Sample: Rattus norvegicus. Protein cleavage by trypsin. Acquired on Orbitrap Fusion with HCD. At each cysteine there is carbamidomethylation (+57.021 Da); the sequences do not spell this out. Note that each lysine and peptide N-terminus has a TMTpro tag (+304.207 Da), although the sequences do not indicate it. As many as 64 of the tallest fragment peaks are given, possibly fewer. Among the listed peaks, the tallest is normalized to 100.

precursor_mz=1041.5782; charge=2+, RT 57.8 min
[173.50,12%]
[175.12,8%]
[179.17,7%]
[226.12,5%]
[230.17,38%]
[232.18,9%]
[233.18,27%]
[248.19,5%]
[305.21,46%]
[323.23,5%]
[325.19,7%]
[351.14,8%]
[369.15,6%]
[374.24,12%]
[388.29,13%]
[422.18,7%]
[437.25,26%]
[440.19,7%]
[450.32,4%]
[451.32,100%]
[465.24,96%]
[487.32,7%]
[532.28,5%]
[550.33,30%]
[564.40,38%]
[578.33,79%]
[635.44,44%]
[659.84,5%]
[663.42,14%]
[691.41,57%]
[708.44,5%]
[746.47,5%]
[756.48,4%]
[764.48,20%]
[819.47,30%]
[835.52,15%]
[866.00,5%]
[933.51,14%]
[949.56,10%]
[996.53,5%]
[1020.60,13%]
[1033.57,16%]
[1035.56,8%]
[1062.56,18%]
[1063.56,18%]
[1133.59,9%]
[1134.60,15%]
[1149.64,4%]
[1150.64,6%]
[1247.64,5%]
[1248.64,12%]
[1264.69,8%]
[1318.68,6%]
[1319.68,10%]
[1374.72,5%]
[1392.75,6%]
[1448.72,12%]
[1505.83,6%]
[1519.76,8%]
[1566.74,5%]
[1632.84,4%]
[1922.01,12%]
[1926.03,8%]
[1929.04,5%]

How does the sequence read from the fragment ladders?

The 2+ precursor at m/z 1041.5782 corresponds to a neutral mass of 2081.142 Da.

From the C-terminus, the y series, with water plus one proton (19.018) as its origin:
y1 451.32: +432.30 = K(+304.21)
y2 564.40: +113.08 = L/I
y3 635.44: +71.04 = A
y4 764.48: +129.04 = E
y5 835.52: +71.04 = A
y6 949.56: +114.04 = N
y7 1020.60: +71.04 = A
y8 1149.64: +129.04 = E
End of the y ladder to MH+: 932.51 = an unread stretch

The b ladder begins at 1.007 (a proton) and is read from the N-terminus:
b1 465.24: +464.23 = C(+57.02) with the terminal +304.21
b2 578.33: +113.09 = L/I
b3 691.41: +113.08 = L/I
b4 819.47: +128.06 = Q
b5 933.51: +114.04 = N
b6 1062.56: +129.05 = E
b7 1133.59: +71.03 = A
b8 1247.64: +114.05 = N
b9 1318.68: +71.04 = A

matched_peptide = CIIQNEANAEALK; calculated_mass = 2081.144 Da. The steps do not tell L from I, so the letters chosen there are not shown by the ladders.

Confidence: almost certain
Peak assignments:
305.21: cleaved tag
437.25: a1
451.32: y1
465.24: b1
550.33: a2
564.40: y2
578.33: b2
635.44: y3
663.42: a3
691.41: b3
746.47: y4-H2O
764.48: y4
819.47: b4
835.52: y5
933.51: b5
949.56: y6
1020.60: y7
1062.56: b6
1063.56: b6 isotope
1133.59: b7
1149.64: y8
1247.64: b8
1318.68: b9
1374.72: y10-NH3